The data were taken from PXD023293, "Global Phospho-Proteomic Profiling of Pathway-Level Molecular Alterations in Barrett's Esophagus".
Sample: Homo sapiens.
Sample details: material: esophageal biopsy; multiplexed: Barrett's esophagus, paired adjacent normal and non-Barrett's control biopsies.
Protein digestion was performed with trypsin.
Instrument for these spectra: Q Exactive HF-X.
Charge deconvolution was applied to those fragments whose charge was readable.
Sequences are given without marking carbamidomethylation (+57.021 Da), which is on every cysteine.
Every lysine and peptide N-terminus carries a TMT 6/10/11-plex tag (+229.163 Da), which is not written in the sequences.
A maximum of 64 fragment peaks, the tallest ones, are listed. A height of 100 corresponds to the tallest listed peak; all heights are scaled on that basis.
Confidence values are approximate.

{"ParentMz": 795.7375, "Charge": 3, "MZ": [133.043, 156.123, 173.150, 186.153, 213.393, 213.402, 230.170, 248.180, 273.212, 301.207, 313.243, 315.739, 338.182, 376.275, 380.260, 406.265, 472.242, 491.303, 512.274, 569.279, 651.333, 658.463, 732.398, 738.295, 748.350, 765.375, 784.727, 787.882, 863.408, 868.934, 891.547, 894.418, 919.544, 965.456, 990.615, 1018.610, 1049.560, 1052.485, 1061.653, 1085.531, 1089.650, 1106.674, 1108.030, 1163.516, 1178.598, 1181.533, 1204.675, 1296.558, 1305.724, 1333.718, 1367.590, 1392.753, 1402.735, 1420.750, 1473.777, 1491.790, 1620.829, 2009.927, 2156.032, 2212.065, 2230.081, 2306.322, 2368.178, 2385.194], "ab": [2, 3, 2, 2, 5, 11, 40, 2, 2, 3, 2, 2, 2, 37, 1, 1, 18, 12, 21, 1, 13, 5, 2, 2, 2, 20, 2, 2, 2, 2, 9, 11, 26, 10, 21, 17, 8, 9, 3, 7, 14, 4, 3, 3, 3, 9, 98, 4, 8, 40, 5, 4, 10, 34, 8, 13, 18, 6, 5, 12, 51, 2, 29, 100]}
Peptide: AKTCVADESAENCDK
P(correct): 0.99
Competing matches: n/a
PTMs: only the fixed ones
Mass error: -0.6 ppm
Bonds covered: 14 of 14
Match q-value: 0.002
Protein: Albumin (ALB, P02768)
Position in protein: 74-88
Precursor neutral mass: 2384.191 Da
Stretches of unproven order: none
Peak annotations: {"y1 +K": 376.275, "y2 +D": 491.303, "y3 +C": 651.333, "y4 +N": 765.375, "y5 +E": 894.418, "y6 +A": 965.456, "y7 +S": 1052.485, "y8 +E": 1181.533, "y9 +D": 1296.558, "y10 +A": 1367.590, "b1 +A": 301.207, "b2 +K": 658.463, "b3++ +T": 380.260, "b4 +C": 919.544, "b5 +V": 1018.610, "b6 +A": 1089.650, "b7 +D": 1204.675, "b8 +E": 1333.718, "b9 +S": 1420.750, "b10 +A": 1491.790, "b11 +E": 1620.829, "b14 +NCD": 2009.927, "y4-NH3": 748.350, "y8-H2O": 1163.516, "b9-H2O": 1402.735, "b10-H2O": 1473.777, "a1": 273.212, "a4": 891.547, "a5": 990.615, "a6": 1061.653, "a8": 1305.724, "a9": 1392.753, "p": 2385.194, "C(cam) immonium": 133.043, "cleaved tag": 230.170}